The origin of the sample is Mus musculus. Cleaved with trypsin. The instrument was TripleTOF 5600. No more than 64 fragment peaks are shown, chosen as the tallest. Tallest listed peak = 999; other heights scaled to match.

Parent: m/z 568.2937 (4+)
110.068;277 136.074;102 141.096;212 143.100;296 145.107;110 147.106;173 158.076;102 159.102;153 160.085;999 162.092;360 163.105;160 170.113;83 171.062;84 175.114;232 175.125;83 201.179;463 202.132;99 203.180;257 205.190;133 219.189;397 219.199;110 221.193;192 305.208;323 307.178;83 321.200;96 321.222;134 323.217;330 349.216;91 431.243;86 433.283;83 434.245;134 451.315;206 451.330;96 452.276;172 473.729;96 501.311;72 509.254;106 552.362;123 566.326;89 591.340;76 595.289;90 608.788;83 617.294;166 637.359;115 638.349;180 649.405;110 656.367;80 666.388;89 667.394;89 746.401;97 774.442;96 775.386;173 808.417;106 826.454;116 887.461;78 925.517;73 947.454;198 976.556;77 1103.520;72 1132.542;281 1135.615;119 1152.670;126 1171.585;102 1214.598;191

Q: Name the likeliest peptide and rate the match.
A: [iTRAQ8plex]-FNAHGDANTIVC[Carbamidomethyl]NTK[iTRAQ8plex], probability 0.90

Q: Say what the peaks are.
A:
110.068	imm. H
305.208	intact tag
451.315	y1
452.276	b1
473.729	b6^2
509.254	b7^2
552.362	y2
566.326	b2
637.359	b3
808.417	y4-H2O
826.454	y4
925.517	y5
1214.598	b9-H2O

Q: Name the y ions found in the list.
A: y1, y2, y4 and y5.

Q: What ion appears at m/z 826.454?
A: The ion at m/z 826.454 is y4, corresponding to the last 4 residues (CNTK), charge 1+.

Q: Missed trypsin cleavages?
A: It has none.

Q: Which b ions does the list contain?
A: b1, b2, b3, b6 and b7.